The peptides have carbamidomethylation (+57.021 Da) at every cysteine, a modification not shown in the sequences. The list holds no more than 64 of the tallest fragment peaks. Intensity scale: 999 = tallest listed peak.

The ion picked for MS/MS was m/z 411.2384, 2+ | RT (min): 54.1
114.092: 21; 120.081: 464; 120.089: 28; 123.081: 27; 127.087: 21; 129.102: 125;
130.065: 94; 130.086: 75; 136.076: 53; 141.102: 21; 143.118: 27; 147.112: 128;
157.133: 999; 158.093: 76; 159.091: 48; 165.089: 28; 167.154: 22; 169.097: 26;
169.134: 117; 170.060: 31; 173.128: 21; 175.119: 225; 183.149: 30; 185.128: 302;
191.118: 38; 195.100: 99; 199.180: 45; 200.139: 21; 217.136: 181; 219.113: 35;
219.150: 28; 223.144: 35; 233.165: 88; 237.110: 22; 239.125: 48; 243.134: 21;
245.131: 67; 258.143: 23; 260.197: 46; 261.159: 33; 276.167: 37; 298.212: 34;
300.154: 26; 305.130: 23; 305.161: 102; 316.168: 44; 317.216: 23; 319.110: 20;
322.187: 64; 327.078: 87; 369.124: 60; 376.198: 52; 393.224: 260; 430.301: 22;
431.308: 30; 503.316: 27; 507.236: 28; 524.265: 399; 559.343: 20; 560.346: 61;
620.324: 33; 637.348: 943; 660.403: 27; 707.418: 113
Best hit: AILMAFR, almost certain
Modified residues: none | Mass error: -0.8 ppm | Share of listed intensity explained: 68% | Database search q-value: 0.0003 | Species: Mus musculus | Precursor neutral mass: 820.462 Da | Residues whose order the peaks leave open: A1-I2
Peak annotations: {"120.081": "imm(F)", "157.133": "a2", "158.093": "y1-NH3", "175.119": "y1", "185.128": "b2", "191.118": "internal AF-CO", "217.136": "internal LM-CO", "219.113": "internal AF", "245.131": "internal LM", "298.212": "b3", "305.161": "y2-NH3", "316.168": "internal LMA", "322.187": "y2", "376.198": "y3-NH3", "393.224": "y3", "507.236": "y4-NH3", "524.265": "y4", "620.324": "y5-NH3", "637.348": "y5"}

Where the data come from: Organism: Mus musculus. Sample details: strain: E14 mouse embryonic stem cells; material: cell lysate; genotype: stable expression of human PADI4; extract: cyclic peptide pull-down. Proteins were subjected to digestion with trypsin. The mass spectrometer used was Q Exactive, with HCD as the fragmentation method.